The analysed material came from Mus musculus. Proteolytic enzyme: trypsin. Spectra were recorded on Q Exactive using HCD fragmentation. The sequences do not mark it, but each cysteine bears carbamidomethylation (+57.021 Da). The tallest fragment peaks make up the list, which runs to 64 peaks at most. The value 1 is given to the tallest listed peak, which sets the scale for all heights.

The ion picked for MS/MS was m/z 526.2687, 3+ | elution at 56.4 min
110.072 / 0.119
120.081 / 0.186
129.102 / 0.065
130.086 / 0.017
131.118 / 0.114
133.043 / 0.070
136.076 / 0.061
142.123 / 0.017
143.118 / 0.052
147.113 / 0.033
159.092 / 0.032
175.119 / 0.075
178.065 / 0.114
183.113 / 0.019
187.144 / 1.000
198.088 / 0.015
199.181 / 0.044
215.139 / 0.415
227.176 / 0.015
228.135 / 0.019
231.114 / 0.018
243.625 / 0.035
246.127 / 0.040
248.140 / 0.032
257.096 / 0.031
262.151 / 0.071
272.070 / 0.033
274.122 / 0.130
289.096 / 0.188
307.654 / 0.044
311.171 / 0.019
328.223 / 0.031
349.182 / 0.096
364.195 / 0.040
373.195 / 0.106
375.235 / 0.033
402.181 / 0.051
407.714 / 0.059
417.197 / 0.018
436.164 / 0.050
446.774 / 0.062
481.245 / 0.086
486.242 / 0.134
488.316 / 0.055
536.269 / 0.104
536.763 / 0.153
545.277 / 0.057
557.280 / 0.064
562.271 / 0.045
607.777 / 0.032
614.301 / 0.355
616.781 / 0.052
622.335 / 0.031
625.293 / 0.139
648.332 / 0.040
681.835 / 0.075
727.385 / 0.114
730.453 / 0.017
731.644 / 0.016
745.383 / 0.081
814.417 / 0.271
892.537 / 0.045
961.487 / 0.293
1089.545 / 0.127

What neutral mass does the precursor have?
The value is 1575.784 Da, the product of (m/z − 1.00728) and 3.

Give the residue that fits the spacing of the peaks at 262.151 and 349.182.
Measured gap 87.031 versus residue mass 87.032: a match to serine (S).

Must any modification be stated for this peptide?
No modification to report.

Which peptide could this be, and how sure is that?
TLLCQFSLGAHSSR
Assignment confidence: high, 99%

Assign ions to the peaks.
110.072 = immonium H, 120.081 = immonium F, 133.043 = immonium C(cam), 175.119 = y1, 187.144 = a2, 199.181 = internal-LL-CO, 215.139 = b2, 227.176 = internal-LL, 243.625 = y4(2+), 246.127 = internal-LC-CO, 262.151 = y2, 274.122 = internal-LC, 289.096 = internal-CQ, 307.654 = y6(2+), 328.223 = b3, 349.182 = y3, 364.195 = y7(2+), 402.181 = internal-LCQ, 407.714 = y8(2+), 417.197 = y11(3+), 436.164 = internal-CQF, 481.245 = y9(2+), 486.242 = y4, 536.269 = y10-H2O(2+), 536.763 = y10-NH3(2+), 545.277 = y10(2+), 557.280 = y5, 614.301 = y6, 616.781 = y11-NH3(2+), 625.293 = y11(2+), 681.835 = y12(2+), 727.385 = y7, 814.417 = y8, 961.487 = y9, 1089.545 = y10